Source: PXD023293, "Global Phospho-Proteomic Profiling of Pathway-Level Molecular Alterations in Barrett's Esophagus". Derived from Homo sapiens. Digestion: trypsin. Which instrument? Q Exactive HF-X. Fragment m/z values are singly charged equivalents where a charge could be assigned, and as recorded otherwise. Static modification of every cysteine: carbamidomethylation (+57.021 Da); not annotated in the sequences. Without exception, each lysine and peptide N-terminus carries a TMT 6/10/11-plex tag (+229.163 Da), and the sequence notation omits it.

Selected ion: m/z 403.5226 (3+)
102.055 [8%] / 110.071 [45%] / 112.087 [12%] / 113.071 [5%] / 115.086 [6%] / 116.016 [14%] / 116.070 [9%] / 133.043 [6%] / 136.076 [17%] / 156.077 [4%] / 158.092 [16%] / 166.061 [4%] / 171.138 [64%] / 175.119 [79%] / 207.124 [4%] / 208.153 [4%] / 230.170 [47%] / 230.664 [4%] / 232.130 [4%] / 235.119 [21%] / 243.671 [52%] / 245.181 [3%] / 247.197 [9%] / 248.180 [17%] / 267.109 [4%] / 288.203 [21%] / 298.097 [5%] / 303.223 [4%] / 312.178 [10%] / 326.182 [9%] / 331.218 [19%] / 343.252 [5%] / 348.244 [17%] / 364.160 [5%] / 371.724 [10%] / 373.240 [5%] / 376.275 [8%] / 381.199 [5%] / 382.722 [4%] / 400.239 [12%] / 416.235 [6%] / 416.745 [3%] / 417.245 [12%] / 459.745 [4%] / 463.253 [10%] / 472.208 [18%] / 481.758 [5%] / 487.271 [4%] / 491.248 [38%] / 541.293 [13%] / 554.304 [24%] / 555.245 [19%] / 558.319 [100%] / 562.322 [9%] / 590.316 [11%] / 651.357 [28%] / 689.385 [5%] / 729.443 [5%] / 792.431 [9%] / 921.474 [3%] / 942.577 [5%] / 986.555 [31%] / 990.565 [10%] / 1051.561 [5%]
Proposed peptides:
1. TCVM(+15.99)CHR (secure, 99%)
Mods: oxidation on M4; Elemental formula: C44[13C]4H82N15[15N]O14S3; Error: -0.3 ppm; Cleavages seen: 6 of 6; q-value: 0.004; Species: Homo sapiens
Assignments:
110.071  imm H
112.087  imm R-NH3
133.043  imm C(cam)
158.092  y1-NH3
175.119  y1
230.170  tag ion
303.223  a1
312.178  y2
331.218  b1
463.253  a2
472.208  y3
491.248  b2
555.245  y4-CH4SO
562.322  a3
590.316  b3